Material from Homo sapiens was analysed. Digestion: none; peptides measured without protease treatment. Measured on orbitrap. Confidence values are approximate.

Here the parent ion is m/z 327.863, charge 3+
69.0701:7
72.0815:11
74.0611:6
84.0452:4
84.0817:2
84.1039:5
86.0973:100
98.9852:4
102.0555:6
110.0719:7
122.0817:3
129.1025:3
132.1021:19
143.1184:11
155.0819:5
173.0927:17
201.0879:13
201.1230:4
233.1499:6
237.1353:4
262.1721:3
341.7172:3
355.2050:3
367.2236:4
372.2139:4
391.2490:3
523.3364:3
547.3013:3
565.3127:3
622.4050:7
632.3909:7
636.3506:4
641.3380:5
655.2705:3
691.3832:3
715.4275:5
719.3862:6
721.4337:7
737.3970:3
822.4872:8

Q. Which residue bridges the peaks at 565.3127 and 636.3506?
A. The distance between the peaks is 71.0379, which fits the residue mass of alanine (A), 71.0371.

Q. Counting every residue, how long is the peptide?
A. It contains 9 residues.

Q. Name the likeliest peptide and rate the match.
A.
- AEVHKAITI | 0.99

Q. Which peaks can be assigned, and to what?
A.
- immonium L/I, 86.0973
- y1+, 132.1021
- a2+, 173.0927
- b2+, 201.0879
- immonium V, 72.0815
- immonium H, 110.0719
- immonium T, 74.0611
- immonium E, 102.0555
- y2+, 233.1499
- immonium E-H2O, 84.0452
- b6+, 636.3506
- int(VH), 237.1353
- y7++, 391.2490
- y6++, 341.7172
- b5+, 565.3127
- b5-H2O+, 547.3013
- immonium K-NH3, 84.0817

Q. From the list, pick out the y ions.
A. y1, y2, y6 and y7.